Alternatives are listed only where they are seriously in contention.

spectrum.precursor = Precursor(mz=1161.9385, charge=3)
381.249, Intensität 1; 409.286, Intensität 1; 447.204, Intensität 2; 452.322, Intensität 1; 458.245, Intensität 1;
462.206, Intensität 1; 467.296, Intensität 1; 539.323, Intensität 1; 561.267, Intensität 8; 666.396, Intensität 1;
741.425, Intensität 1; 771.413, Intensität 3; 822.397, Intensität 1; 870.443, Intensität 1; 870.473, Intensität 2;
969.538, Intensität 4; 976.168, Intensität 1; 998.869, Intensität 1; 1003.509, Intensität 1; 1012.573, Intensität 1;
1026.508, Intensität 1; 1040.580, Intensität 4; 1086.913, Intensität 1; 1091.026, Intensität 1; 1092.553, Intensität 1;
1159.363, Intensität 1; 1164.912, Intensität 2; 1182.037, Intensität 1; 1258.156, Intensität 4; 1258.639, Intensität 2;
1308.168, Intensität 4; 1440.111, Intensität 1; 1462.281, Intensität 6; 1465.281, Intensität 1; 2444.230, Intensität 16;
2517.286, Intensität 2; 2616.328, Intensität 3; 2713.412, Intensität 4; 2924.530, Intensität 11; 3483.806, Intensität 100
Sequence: VEFNAPLVVAPPTYNIVDELKAEGDWEVLQK [0.60]
Precursor neutral mass: 3482.794 Da
Marked peaks:
3483.81: prec
2444.23: y21
561.27: b5
1462.28: y26++
1258.16: y22++
2713.41: y24
969.54: b9
1040.58: b10
771.41: b7
870.47: b8
381.25: internal-APLV

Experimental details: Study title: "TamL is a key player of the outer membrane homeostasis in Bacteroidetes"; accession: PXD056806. Organism(s): Flavobacterium johnsoniae. Sample conditions: medium: CYE medium. Digestion was done with trypsin. Run on timsTOF Pro.